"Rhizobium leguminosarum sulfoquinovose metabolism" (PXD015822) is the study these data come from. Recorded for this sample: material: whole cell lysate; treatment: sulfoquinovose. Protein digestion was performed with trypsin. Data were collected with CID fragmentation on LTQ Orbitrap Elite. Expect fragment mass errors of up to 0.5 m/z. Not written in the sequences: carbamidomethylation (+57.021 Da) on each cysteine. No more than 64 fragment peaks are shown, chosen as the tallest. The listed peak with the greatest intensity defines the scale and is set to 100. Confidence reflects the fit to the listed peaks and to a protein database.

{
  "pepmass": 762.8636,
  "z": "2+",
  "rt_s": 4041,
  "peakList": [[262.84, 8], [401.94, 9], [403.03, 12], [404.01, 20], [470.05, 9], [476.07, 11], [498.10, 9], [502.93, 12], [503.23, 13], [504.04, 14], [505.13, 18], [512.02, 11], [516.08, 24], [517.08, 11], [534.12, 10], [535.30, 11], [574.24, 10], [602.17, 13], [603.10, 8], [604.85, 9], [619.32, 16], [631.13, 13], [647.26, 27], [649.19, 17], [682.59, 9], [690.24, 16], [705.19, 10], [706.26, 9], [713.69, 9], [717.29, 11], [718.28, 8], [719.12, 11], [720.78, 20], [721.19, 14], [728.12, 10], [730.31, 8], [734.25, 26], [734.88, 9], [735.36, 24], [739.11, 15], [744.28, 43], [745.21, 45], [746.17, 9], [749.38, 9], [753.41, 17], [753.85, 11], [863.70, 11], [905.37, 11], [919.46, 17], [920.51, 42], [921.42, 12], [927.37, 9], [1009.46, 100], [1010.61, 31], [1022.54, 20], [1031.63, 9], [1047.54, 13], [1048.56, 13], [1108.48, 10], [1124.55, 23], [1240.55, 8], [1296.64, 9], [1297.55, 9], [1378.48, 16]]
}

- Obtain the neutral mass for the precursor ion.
  1523.713 Da, the result of (m/z minus 1.00728) times 2.

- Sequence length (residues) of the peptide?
  Residues: 14.

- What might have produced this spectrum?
  LDGDDPYFVVAADK
Estimated confidence: 99%

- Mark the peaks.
  y4 at 404.01 | b5-H2O at 498.10 | y5 at 503.23 | b5 at 516.08 | b5 isotope at 517.08 | y6 at 602.17 | y7 at 749.38 | prec-H2O++ at 753.85 | b8-H2O at 905.37 | y9 at 1009.46 | y9 isotope at 1010.61 | b9 at 1022.54 | y10 at 1124.55 | y12 at 1296.64 | b13 at 1378.48

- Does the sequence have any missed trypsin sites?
  It has none.

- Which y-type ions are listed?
  y4, y5, y6, y7, y9, y10 and y12.

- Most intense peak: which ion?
  That peak, m/z 1009.46, is y9: the last 9 residues (PYFVVAADK), charge 1+.

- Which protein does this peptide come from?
  NAD-glutamate dehydrogenase (A4A59_07415, A0A154IRA8, Rhizobium leguminosarum), residues 887 to 900; the same sequence is also encoded elsewhere (other genes: 20).